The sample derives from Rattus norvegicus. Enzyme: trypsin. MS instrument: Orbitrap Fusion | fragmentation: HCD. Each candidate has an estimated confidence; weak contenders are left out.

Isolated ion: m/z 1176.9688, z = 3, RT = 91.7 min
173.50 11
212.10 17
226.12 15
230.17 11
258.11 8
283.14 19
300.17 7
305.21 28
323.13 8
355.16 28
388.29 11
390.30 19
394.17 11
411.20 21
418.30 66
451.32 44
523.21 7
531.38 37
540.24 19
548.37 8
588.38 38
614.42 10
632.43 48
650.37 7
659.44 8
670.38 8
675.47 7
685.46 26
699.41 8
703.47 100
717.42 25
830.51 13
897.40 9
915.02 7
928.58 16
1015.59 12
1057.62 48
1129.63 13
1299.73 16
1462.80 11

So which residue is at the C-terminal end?
That is lysine (K).

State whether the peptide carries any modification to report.
Yes - a TMTpro tag on the N-terminus and a TMTpro tag on K26.

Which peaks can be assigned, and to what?
m/z 212.10: internal-PN
m/z 226.12: internal-PQ
m/z 258.11: internal-QE
m/z 283.14: internal-PNA
m/z 305.21: tag ion
m/z 355.16: internal-PQE
m/z 390.30: a1
m/z 411.20: internal-PNAQ
m/z 418.30: b1
m/z 451.32: y1
m/z 531.38: b2
m/z 540.24: internal-PNAQE
m/z 588.38: y2
m/z 614.42: b3-H2O
m/z 632.43: b3
m/z 650.37: y9(2+)
m/z 675.47: a4
m/z 685.46: b4-H2O
m/z 699.41: y3-H2O
m/z 703.47: b4
m/z 717.42: y3
m/z 830.51: y4
m/z 928.58: b6
m/z 1015.59: y6
m/z 1057.62: b7
m/z 1129.63: y7
m/z 1299.73: y9
m/z 1462.80: y10

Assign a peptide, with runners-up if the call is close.
[TMTpro]-ILTAPQEPNAQEIEDIYGLNGQIEHK[TMTpro], 0.99

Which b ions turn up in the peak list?
b1, b2, b3, b4, b6 and b7.

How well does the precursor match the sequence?
Since the calculated m/z is 1176.9658, the error works out to +2.5 ppm.

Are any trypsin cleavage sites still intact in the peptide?
Zero.

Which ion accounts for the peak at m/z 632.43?
m/z 632.43 is labelled b3, which refers to the first 3 residues (ILT), charge 1+.